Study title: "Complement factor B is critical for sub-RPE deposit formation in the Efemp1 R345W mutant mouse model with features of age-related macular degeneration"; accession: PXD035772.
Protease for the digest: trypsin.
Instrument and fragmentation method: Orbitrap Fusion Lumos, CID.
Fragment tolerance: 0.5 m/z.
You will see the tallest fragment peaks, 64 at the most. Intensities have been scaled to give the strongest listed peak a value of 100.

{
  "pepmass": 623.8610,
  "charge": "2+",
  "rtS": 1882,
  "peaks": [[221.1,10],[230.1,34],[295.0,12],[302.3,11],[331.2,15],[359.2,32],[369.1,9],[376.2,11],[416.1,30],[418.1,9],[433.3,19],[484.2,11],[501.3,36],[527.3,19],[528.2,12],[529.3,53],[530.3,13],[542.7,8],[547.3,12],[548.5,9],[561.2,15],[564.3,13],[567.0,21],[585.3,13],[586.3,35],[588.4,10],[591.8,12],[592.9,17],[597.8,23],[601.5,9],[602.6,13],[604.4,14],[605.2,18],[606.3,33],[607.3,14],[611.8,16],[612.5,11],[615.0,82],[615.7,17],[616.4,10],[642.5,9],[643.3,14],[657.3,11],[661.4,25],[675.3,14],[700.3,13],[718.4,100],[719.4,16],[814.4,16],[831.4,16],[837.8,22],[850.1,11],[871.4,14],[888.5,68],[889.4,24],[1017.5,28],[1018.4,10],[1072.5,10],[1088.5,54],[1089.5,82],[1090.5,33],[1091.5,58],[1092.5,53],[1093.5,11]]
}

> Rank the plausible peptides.
1) [TMT6plex]-EGIGGGNGK[TMT6plex] 99%

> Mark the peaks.
ion	m/z
y6	718.4
parent-H2O++	615.0
y8	888.5
b3	529.3
a3	501.3
b4	586.3
b1	359.2
b2	416.1
y5	661.4
y8 13C	889.4
y2	433.3
y6 13C	719.4
y7	831.4
b7	814.4
a1	331.2
y4	604.4
b5	643.3
b8	871.4
y3	547.3
y1	376.2

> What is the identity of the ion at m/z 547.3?
The signal at m/z 547.3 is annotated y3: the last 3 residues (NGK), charge 1+.

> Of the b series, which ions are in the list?
b1, b2, b3, b4, b5, b7 and b8.

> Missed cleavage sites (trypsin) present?
No missed cleavages.